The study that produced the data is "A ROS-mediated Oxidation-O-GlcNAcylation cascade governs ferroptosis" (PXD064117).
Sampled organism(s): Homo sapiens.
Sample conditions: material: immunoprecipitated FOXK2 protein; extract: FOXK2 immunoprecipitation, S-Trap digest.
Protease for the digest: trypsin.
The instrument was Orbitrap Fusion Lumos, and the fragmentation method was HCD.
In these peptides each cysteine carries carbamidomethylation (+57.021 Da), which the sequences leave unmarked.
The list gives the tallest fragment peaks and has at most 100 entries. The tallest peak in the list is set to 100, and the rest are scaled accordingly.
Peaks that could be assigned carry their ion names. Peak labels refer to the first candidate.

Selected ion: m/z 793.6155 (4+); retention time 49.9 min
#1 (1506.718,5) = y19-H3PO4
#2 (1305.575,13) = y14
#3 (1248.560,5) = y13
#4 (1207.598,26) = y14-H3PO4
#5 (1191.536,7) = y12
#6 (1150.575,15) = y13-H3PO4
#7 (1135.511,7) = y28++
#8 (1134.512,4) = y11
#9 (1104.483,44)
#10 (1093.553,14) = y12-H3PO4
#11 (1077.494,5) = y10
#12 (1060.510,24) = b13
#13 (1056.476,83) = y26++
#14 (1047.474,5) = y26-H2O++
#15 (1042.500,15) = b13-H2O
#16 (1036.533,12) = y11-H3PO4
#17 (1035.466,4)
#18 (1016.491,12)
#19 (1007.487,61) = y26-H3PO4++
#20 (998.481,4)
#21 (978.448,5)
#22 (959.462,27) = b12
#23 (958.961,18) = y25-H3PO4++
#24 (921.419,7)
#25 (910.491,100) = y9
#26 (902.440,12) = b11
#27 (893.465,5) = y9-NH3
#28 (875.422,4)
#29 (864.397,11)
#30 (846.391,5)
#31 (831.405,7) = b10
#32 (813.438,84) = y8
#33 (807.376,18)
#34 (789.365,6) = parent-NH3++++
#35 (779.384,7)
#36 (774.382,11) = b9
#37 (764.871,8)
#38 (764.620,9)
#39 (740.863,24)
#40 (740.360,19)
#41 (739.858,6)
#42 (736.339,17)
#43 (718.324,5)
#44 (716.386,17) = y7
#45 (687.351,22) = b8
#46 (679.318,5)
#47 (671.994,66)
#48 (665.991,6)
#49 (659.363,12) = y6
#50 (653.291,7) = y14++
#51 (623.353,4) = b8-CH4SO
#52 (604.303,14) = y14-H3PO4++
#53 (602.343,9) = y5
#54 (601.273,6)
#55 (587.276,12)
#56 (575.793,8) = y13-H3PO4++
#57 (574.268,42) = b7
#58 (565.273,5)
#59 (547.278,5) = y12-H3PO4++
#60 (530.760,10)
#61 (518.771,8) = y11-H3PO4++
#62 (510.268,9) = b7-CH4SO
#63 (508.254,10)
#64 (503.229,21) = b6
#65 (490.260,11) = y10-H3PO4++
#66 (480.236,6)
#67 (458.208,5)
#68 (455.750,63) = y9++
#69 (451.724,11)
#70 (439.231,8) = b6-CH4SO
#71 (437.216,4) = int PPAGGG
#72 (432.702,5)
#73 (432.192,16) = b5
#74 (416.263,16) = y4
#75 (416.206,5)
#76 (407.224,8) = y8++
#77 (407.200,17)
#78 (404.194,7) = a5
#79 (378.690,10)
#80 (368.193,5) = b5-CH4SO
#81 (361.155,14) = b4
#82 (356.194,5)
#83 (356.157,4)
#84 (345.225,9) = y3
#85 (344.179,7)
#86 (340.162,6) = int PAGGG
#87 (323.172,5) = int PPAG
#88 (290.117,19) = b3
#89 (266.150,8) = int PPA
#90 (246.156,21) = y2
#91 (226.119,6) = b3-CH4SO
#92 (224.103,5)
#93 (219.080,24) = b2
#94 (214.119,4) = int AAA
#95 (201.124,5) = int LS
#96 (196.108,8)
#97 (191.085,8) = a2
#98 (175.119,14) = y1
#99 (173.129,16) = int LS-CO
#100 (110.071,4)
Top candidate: M[+15.9949]AAAAAALSGAGTPPAGGGAGGGGAGGGGS[+79.9663]PPGGWAVAR
Reliability: 99%
Close rivals: -
Chemical formula: C129H204N43O47PS
Monoisotopic mass: 3170.4353 Da
Backbone bonds with an ion: 26 of 38
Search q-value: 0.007
Taxon: Homo sapiens